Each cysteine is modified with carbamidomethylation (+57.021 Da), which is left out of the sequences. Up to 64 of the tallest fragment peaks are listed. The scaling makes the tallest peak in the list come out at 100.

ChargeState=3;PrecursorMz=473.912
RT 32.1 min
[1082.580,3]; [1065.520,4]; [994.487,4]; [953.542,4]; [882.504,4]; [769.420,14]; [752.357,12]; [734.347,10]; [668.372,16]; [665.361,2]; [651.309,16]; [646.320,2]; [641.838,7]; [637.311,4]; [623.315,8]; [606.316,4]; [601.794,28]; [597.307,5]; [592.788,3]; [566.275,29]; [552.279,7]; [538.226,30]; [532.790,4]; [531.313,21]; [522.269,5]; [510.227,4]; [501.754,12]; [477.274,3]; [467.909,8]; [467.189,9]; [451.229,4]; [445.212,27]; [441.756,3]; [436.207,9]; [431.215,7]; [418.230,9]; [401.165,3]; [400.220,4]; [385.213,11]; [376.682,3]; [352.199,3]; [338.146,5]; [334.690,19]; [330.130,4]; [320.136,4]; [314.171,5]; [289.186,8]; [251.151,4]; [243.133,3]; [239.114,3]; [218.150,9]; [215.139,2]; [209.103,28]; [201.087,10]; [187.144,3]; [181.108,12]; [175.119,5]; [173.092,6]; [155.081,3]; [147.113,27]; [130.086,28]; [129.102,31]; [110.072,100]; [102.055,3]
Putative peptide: HAEEALTHLEAAK [very strong]
PTMs: none | Chemical formula: C61H98N18O21 | Explained intensity: 95% | Bond coverage: 12 of 12 | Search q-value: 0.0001 | Residues whose order the peaks leave open: none
Fragment assignments:
| m/z | ion |
|---|---|
| 110.072 | imm(H) |
| 129.102 | y(1)-H2O |
| 538.226 | b(5) |
| 566.275 | b(10)(2+) |
| 209.103 | b(2) |
| 130.086 | y(1)-NH3 |
| 601.794 | b(11)(2+) |
| 445.212 | b(8)(2+) |
| 147.113 | y(1) |
| 531.313 | y(5) |
| 334.690 | y(6)(2+) |
| 651.309 | b(6) |
| 668.372 | y(6) |
| 769.420 | y(7) |
| 181.108 | a(2) |
| 501.754 | b(9)(2+) |
| 752.357 | b(7) |
| 385.213 | y(7)(2+) |
| 734.347 | b(7)-H2O |
| 201.087 | internal-AE |
| 467.189 | b(4) |
| 418.230 | y(4) |
| 436.207 | b(8)-H2O(2+) |
| 218.150 | y(2) |
| 467.909 | prec-H2O(3+) |
| 289.186 | y(3) |
| 623.315 | a(6) |
| 641.838 | y(12)(2+) |
| 173.092 | internal-AE-CO |
| 338.146 | b(3) |
| 314.171 | internal-EAL |
| 597.307 | y(11)-H2O(2+) |
| 400.220 | y(4)-H2O |
| 637.311 | b(12)(2+) |
| 451.229 | internal-HLEA |
| 320.136 | b(3)-H2O |
| 882.504 | y(8) |
| 330.130 | internal-AEE |
| 606.316 | y(11)(2+) |
| 510.227 | a(5) |
| 532.790 | y(10)-H2O(2+) |
| 251.151 | internal-HL |
| 953.542 | y(9) |
| 187.144 | internal-LT-CO |
| 376.682 | b(7)(2+) |
| 239.114 | internal-TH |
| 1082.580 | y(10) |
| 441.756 | y(8)(2+) |
| 401.165 | internal-AEEA |
| 243.133 | internal-LE |
| 352.199 | internal-LTH |
| 477.274 | y(9)(2+) |
| 592.788 | b(11)-H2O(2+) |
| 102.055 | imm(E) |
| 215.139 | internal-LT |

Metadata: organism=Methylocystis hydrogenophila. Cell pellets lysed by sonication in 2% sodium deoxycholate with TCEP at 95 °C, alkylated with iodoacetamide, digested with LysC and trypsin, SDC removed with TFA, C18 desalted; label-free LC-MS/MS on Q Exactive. Recorded for this sample: strain: SC2; material: cells. Enzymatic digestion was performed using trypsin. MS used: Q Exactive.